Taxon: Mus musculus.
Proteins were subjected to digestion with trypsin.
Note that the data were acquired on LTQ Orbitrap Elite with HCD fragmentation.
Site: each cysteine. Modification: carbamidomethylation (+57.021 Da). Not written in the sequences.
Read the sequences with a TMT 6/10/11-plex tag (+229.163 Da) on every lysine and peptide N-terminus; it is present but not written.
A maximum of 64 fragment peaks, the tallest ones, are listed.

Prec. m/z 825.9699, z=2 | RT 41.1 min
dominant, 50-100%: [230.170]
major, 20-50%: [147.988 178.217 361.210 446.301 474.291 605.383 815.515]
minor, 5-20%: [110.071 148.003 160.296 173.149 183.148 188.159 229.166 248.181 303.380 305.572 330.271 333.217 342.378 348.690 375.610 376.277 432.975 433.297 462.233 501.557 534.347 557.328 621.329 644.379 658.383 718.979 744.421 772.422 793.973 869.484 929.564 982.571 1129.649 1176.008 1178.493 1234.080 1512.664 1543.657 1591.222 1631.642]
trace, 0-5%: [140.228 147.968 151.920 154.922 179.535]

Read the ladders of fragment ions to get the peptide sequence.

The neutral mass of the precursor (m/z 825.9699, 2+) is 1649.925 Da.

y ions in order from the C-terminus, measured from water plus a proton (19.018):
y1 376.277: +357.259 = K(+229.16)
y2 433.297: +57.020 = G
y3 534.347: +101.050 = T
y4 605.383: +71.036 = A
y6 815.515: +210.132 = perhaps L/I + P (order unknown)
y7 929.564: +114.049 = N
Gap between the last y ion and the whole peptide (MH+): 721.37 = an unassigned stretch

Reading from the N-terminal end, the b series starts at a proton (1.007):
b1 361.210: +360.203 = M with the terminal +229.16
b2 474.291: +113.081 = L/I
b3 621.329: +147.038 = M(+15.99)

The complement of y 929.564 lies 101.05 from b 621.329: T

Together the steps give MLM(ox)TN[gap 210.132]ATGK, with each open stretch written as its mass. Read L as L or I.

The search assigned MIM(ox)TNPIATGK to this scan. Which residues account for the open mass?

210.132 Da is PI, whose residues add up to 210.137.
Whole peptide: calculated 1649.925 Da, measured 1649.925.

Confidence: 99%
Annotation: y(1)+ = 376.277; y(2)+ = 433.297; y(3)+ = 534.347; y(4)+ = 605.383; y(6)+ = 815.515; y(7)+ = 929.564; b(1)+ = 361.210; b(2)+ = 474.291; b(3)+ = 621.329; b(3)-CH4SO+ = 557.328; b(4)-CH4SO+ = 658.383; b(5)-CH4SO+ = 772.422; a(1)+ = 333.217; a(2)+ = 446.301; precursor-CH4SO++ = 793.973; whole tag = 230.170